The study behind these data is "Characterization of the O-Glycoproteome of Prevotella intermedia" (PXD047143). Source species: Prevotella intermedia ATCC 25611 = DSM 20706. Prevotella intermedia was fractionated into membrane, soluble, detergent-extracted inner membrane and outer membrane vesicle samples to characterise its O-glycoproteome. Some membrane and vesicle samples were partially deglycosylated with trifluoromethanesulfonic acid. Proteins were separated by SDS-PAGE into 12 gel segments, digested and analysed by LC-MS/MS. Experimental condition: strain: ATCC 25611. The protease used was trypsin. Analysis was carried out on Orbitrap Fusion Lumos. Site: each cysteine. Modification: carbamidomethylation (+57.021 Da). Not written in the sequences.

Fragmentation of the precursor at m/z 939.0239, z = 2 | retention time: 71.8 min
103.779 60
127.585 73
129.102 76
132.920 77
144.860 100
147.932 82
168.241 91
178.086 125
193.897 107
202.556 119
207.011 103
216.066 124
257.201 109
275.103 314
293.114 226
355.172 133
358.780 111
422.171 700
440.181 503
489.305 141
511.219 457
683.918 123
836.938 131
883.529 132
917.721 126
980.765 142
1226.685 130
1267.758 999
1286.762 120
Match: [Acetyl]-YSFAVPLLQDLVTIQK
Certainty: possible
Ion assignments: y_4+ 489.305 | y_11+ 1267.758 | y_12++ 683.918 | b_2+ 293.114 | b_3+ 440.181 | b_4+ 511.219 | y_1-H2O+ 129.102 | b_2-H2O+ 275.103 | b_3-H2O+ 422.171 | a_1+ 178.086